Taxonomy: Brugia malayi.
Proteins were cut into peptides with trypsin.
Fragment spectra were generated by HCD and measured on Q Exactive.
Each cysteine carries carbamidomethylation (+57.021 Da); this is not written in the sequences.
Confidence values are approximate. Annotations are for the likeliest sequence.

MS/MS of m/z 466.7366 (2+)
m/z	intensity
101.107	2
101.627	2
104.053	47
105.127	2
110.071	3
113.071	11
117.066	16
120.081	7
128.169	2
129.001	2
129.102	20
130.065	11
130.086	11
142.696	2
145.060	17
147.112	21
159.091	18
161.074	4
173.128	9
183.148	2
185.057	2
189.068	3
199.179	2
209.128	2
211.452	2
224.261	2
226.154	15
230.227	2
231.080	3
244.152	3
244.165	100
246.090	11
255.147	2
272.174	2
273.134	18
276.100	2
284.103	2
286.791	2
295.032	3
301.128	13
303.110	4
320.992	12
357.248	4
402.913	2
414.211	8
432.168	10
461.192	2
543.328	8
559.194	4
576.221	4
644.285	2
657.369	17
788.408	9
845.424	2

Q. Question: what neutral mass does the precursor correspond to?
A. 931.459 Da, calculated as (m/z − 1.00728) × 2.

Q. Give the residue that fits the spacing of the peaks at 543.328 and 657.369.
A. The peaks are 114.041 apart, matching asparagine (N) with residue mass 114.043.

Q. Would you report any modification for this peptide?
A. Negative.

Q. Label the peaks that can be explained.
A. 101.107 = Imm-K | 104.053 = Imm-M | 117.066 = a2 | 129.102 = y1-18 | 130.086 = y1-17 | 145.060 = b2 | 147.112 = y1 | 159.091 = Imm-W | 161.074 = int(GM-28) | 189.068 = int(GM) | 226.154 = y2-18 | 244.165 = y2 | 246.090 = int(MN) | 273.134 = int(NW-28) | 276.100 = b3 | 301.128 = int(NW) | 303.110 = int(GMN) | 357.248 = y3 | 414.211 = int(NWI) | 432.168 = int(MNW) | 543.328 = y4 | 559.194 = b5-17 | 576.221 = b5 | 657.369 = y5 | 788.408 = y6 | 845.424 = y7

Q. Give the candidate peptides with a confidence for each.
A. SGMNWIPK
Assignment confidence: very strong, 99%
Close rivals: none in contention

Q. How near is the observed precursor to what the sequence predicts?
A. +0.1 ppm, based on a calculated m/z of 466.7366.

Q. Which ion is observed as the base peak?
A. Ion y2 is the peak at m/z 244.165: the last 2 residues (PK), charge 1+.